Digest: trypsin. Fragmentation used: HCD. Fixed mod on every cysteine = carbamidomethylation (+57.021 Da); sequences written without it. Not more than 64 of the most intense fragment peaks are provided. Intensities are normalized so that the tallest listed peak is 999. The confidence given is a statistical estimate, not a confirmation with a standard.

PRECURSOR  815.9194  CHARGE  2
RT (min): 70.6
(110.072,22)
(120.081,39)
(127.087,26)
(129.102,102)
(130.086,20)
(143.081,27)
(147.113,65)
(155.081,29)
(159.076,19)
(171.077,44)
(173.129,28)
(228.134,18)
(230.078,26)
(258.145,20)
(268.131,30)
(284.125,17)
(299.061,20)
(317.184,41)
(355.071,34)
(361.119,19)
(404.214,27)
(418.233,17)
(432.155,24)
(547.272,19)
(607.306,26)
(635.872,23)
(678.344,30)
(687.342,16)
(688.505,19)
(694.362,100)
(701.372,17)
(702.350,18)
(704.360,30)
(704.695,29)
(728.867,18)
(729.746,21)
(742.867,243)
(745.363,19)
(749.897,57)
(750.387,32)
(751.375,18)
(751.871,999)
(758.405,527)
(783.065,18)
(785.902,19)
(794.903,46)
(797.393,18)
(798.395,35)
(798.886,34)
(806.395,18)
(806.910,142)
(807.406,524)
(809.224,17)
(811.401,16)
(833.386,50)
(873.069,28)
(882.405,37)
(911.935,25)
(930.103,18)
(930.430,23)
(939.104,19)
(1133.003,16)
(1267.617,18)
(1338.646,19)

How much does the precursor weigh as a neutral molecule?
1629.824 Da, from (m/z − 1.00728) × 2.

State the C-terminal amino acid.
K, that is, lysine.

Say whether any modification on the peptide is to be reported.
No, there is none to report.

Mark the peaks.
y1 = 147.11, y4 = 418.23, y5 = 547.27, y11++ = 635.87, y12++ = 701.37, y13++ = 758.41, b2 = 230.08, b3 = 361.12, b4 = 432.16, b10++ = 607.31, b12++ = 678.34, b13++ = 742.87, y1-H2O = 129.10, y1-NH3 = 130.09, y2-H2O = 258.15, y13-NH3++ = 749.90, b7-H2O = 811.40, b11-NH3 = 1267.62, b12-NH3 = 1338.65, precursor-H2O++ = 806.91, precursor-NH3++ = 807.41, internal-AA = 143.08

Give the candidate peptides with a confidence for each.
1. DNMALQRVREAAEK - near certain

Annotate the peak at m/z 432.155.
mz=432.155; ion=b4; description=the first 4 residues (DNMA), charge 1+

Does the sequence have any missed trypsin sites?
2, after R7 and R9.

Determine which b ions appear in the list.
b2, b3, b4, b10, b12 and b13.

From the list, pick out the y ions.
y1, y4, y5, y11, y12 and y13.